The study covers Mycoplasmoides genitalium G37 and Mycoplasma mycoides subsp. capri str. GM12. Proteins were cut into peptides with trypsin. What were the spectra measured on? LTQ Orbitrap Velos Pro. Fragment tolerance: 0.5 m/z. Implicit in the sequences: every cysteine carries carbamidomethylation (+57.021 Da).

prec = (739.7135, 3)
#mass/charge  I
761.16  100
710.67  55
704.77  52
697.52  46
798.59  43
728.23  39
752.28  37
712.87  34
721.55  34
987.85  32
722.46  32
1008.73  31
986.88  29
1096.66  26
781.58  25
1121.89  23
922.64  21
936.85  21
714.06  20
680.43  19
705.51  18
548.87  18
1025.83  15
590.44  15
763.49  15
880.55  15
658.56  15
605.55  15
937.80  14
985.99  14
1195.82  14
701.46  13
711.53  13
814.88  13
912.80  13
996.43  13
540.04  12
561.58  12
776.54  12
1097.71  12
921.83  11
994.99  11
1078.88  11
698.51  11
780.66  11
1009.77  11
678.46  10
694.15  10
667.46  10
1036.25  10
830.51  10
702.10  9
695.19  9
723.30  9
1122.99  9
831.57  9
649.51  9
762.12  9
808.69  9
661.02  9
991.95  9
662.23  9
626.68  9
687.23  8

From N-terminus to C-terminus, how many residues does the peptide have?
19 residues long.

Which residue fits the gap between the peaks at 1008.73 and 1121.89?
The peaks are 113.16 apart, matching leucine or isoleucine (L/I) with residue mass 113.08.

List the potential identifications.
LLENNITPIICCGETLQTK (confident, 99%)

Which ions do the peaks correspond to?
mz,ion
548.87,y9 2+
561.58,b10 2+
590.44,y5
605.55,y10 2+
697.52,b6
698.51,b6 isotope
710.67,y12 2+
721.55,b12 2+
761.16,y13 2+
776.54,y7
781.58,b7-NH3
798.59,b7
921.83,b16 2+
1008.73,b9
1009.77,b9 isotope
1036.25,b18 2+
1096.66,y9
1097.71,y9 isotope
1121.89,b10
1122.99,b10 isotope

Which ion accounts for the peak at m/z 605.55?
m/z 605.55 corresponds to y10 2+, i.e. the last 10 residues (ICCGETLQTK), charge 2+.

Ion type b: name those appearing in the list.
b6, b7, b9, b10, b12, b16 and b18.

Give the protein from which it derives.
Triosephosphate isomerase (tpiA, Q6MSF2, Mycoplasma mycoides), residues 113 to 131.

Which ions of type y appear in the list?
y5, y7, y9, y10, y12 and y13.